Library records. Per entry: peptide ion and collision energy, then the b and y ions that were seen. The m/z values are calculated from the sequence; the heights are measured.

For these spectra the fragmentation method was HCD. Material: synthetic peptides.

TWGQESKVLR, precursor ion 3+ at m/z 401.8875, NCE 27
175.119;13.2[y1] 258.187;0.7[y4 2+] 288.134;9.3[b2] 288.203;8.3[y2] 301.703;4.9[y5 2+] 366.224;3.3[y6 2+] 387.271;12.2[y3] 430.253;3.3[y7 2+]
458.764;100.0[y8 2+] 515.366;5.5[y4] 551.804;24.2[y9 2+] 602.398;16.7[y5] 731.441;21.1[y6] 859.500;1.3[y7] 916.521;3.9[y8]

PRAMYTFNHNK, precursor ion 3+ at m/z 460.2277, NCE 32
127.584;0.3[b2 2+] 147.113;11.0[y1] 163.103;4.2[b3 2+] 199.611;3.0[y3 2+] 228.623;10.3[b4 2+] 254.161;16.3[b2] 256.632;3.4[y4 2+] 261.156;26.3[y2]
310.155;4.4[b5 2+] 325.198;21.2[b3] 330.167;9.5[y5 2+] 360.679;5.7[b6 2+] 380.690;5.7[y6 2+] 398.215;28.3[y3] 434.213;1.4[b7 2+] 456.239;100.0[b4]
462.222;1.0[y7 2+] 491.234;0.6[b8 2+] 512.258;35.6[y4] 559.764;3.3[b9 2+] 616.785;3.0[b10 2+] 619.302;58.0[b5] 641.311;3.1[y10 2+] 659.326;28.2[y5]
720.350;22.6[b6] 760.374;14.2[y6] 867.418;4.4[b7] 923.437;2.0[y7] 981.461;10.3[b8]

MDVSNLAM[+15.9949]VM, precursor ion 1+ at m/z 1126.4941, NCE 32
247.075;43.6[b2] 346.143;60.7[b3] 396.162;46.6[y3] 547.218;41.2[b5] 660.302;100.0[b6] 731.339;57.3[b7] 878.375;42.2[b8]

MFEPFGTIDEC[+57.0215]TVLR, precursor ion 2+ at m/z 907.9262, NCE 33
175.119;69.9[y1] 279.116;49.8[b2] 288.203;12.7[y2] 387.271;7.1[y3] 408.159;20.2[b3] 488.319;6.2[y4] 503.255;8.5[y8 2+] 505.212;6.9[b4]
648.350;17.3[y5] 704.350;89.8[y12 2+] 777.392;47.2[y6] 892.419;76.8[y7] 1005.503;54.2[y8] 1106.551;26.0[y9] 1163.573;97.3[y10] 1310.641;34.5[y11]
1407.694;100.0[y12] 1536.736;7.9[y13]

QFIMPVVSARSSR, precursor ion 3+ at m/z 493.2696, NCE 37
175.119;8.2[y1] 276.134;4.4[b2] 288.664;0.8[y5 2+] 332.180;0.8[y6 2+] 349.183;1.3[y3] 381.714;7.4[y7 2+] 389.218;1.4[b3] 431.249;9.4[y8 2+]
479.775;100.0[y9 2+] 545.295;36.0[y10 2+] 601.837;27.4[y11 2+] 663.353;3.8[y6] 675.372;4.2[y12 2+] 762.422;3.8[y7] 861.490;2.4[y8] 958.543;5.3[y9]

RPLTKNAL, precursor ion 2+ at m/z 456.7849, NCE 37
132.102;33.4[y1] 203.139;27.1[y2] 254.161;10.8[b2] 298.698;5.8[b5 2+] 355.719;41.1[b6 2+] 367.245;29.9[b3] 391.238;21.0[b7 2+] 468.293;57.5[b4]
596.388;100.0[b5] 710.431;29.8[b6] 781.468;7.1[b7]

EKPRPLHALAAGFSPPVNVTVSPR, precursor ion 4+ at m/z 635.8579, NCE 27
175.119;2.3[y1] 229.640;0.3[y4 2+] 258.145;0.5[b2] 272.172;3.8[y2] 280.164;1.7[y5 2+] 329.698;2.0[y6 2+] 359.204;20.1[y3] 386.719;1.9[y7 2+]
414.575;0.5[b12 3+] 429.751;1.7[b7 2+] 458.272;29.7[y4] 463.598;1.3[b13 3+] 465.269;4.3[b8 2+] 484.780;4.2[y9 2+] 492.609;7.1[b14 3+] 511.299;1.3[b4]
521.811;8.0[b9 2+] 524.960;16.5[b15 3+] 533.306;84.3[y10 2+] 557.330;16.5[b10 2+] 559.320;89.7[y5] 576.822;3.0[y11 2+] 590.333;3.3[b17 3+] 592.849;15.4[b11 2+]
607.332;0.5[y18 3+] 608.352;1.6[b5] 621.359;23.9[b12 2+] 628.348;5.5[b18 3+] 650.356;1.1[y12 2+] 658.388;22.6[y6] 661.371;10.5[b19 3+] 694.893;26.6[b13 2+]
695.053;2.2[b20 3+] 729.411;100.0[y21 3+] 738.410;99.5[b14 2+] 772.431;50.4[y7] 786.936;4.6[b15 2+] 835.462;1.7[b16 2+] 858.494;2.1[b7] 871.500;12.0[y8]
884.996;20.6[b17 2+] 929.532;1.6[b8] 942.018;19.2[b18 2+] 968.552;21.5[y9] 991.552;2.8[b19 2+] 1042.616;2.0[b9] 1065.605;3.8[y10] 1113.653;0.8[b10]
1388.780;0.5[b13] 1475.812;1.8[b14]

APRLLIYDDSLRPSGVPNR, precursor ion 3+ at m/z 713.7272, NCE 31
169.097;8.8[b2] 175.119;38.0[y1] 325.198;4.6[b3] 363.698;4.5[y7 2+] 386.215;5.9[y3] 498.291;6.2[y9 2+] 541.807;100.0[y10 2+] 542.305;31.8[y5]
599.320;75.1[y11 2+] 707.396;22.9[b12 2+] 726.389;31.6[y7] 738.365;11.5[y13 2+] 794.908;15.7[y14 2+] 851.450;17.3[y15 2+] 877.483;26.5[b16 2+] 907.992;18.4[y16 2+]
942.541;33.5[b8] 983.031;17.9[b18 2+] 1057.568;31.9[b9] 1144.600;5.5[b10]

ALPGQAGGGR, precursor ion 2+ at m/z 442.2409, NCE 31
175.119;2.1[y1] 185.128;5.2[b2] 273.143;1.1[y6 2+] 289.162;1.2[y3] 346.183;10.4[y4] 350.180;100.0[y8 2+] 406.722;1.1[y9 2+] 417.220;13.4[y5]
545.279;11.4[y6] 602.300;24.9[y7] 699.353;31.6[y8]

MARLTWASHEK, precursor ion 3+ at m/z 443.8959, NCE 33
147.113;100.0[y1] 207.111;7.2[y3 2+] 276.155;19.4[y2] 359.186;21.7[b3] 413.214;34.8[y3] 472.270;16.1[b4] 500.246;59.4[y4] 564.301;8.8[y9 2+]
571.283;70.5[y5] 573.318;56.6[b5] 599.820;56.6[y10 2+] 757.363;21.7[y6] 759.397;16.3[b6] 917.466;10.1[b8]

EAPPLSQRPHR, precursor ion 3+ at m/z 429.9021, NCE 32
175.119;11.5[y1] 201.087;2.1[b2] 283.169;0.4[y4 2+] 298.140;0.9[b3] 312.178;0.4[y2] 347.199;1.2[y5 2+] 390.715;7.9[y6 2+] 409.231;4.3[y3]
447.257;9.7[y7 2+] 495.783;100.0[y8 2+] 544.310;32.2[y9 2+] 579.828;0.8[y10 2+] 723.367;0.4[b7] 780.422;0.5[y6] 893.506;0.3[y7] 990.559;0.5[y8]

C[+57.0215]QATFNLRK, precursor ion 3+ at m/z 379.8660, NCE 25
147.113;9.5[y1] 208.653;3.9[y3 2+] 265.674;7.0[y4 2+] 289.096;21.2[b2] 303.214;12.0[y2] 339.208;35.2[y5 2+] 360.134;18.5[b3] 389.732;44.9[y6 2+]
416.298;28.2[y3] 425.251;100.0[y7 2+] 461.181;24.6[b4] 489.280;10.5[y8 2+] 496.243;2.1[b8 2+] 530.341;56.9[y4] 608.250;0.8[b5] 677.409;25.8[y5]
778.457;7.0[y6]

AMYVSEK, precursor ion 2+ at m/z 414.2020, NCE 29
147.113;21.7[y1] 203.085;19.0[b2] 276.155;11.8[y2] 313.163;2.3[y5 2+] 363.187;71.4[y3] 366.148;2.4[b3] 378.683;1.5[y6 2+] 462.256;34.0[y4]
625.319;100.0[y5] 756.360;14.1[y6]

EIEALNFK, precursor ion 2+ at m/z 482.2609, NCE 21
147.113;5.9[y1] 243.134;20.1[b2] 261.158;1.5[y4 2+] 294.181;31.5[y2] 296.676;0.7[y5 2+] 361.198;15.2[y6 2+] 372.177;3.5[b3] 408.224;75.7[y3]
417.740;4.2[y7 2+] 443.214;1.5[b4] 521.308;68.8[y4] 556.298;0.7[b5] 592.345;90.0[y5] 721.388;100.0[y6] 817.409;0.2[b7] 834.472;1.3[y7]